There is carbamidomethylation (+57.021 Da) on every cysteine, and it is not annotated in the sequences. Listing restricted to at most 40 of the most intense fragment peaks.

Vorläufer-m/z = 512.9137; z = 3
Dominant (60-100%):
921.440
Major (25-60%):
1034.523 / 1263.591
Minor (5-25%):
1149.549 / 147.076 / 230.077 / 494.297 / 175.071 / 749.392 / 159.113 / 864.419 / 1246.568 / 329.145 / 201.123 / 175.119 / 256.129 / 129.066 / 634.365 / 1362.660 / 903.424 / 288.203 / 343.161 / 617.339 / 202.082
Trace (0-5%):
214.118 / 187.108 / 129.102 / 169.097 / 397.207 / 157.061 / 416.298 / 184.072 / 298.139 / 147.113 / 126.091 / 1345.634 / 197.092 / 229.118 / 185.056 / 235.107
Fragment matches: -
Matches: not identified

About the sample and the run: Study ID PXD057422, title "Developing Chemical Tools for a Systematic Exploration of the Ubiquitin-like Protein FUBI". The analysed material came from Homo sapiens. Sample details: strain: HEK293T; material: cell lysate pulldown; extract: neutravidin affinity pulldown. Protease used: trypsin. Instrument: Orbitrap Exploris 480. Peaks come from MaxQuant's processed lists, in which most multiply charged fragments are given as 1+.